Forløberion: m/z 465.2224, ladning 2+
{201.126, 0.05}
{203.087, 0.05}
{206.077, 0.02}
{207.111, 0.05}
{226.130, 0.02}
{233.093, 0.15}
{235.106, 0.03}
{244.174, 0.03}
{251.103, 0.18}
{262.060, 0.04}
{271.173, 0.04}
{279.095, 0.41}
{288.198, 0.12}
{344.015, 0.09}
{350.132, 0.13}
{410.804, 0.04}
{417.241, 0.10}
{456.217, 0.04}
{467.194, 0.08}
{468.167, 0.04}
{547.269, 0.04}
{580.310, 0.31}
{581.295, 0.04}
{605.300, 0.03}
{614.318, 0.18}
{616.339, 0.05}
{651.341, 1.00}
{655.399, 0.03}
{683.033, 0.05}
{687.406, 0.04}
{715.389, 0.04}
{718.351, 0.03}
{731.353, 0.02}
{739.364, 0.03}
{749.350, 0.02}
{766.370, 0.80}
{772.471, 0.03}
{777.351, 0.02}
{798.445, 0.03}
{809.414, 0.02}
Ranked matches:
1) YDAYELR 0.99
Calculated monoisotopic mass: 928.4290 Da; Error: +1.3 ppm; Backbone bonds with an ion: 5 of 6; Precursor neutral mass: 928.430 Da
Explained peaks:
207.111  int AY-CO
235.106  int AY
251.103  a2
271.173  y2-NH3
279.095  b2
288.198  y2
350.132  b3
417.241  y3
456.217  precursor-H2O(2+)
580.310  y4
651.341  y5
749.350  y6-NH3
766.370  y6

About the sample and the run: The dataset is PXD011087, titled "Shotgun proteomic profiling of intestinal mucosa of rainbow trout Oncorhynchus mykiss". Sample: Oncorhynchus mykiss. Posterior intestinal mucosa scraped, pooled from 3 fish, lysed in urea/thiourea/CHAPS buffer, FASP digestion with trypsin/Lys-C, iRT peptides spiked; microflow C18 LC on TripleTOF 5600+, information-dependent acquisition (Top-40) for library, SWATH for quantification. Recorded for this sample: material: posterior intestinal mucosa; treatment: mock exposure (sterile tryptic soya broth); time: 3 days post exposure; extract: FASP tryptic digest. Proteins were cut into peptides with trypsin. Instrument: TripleTOF 5600.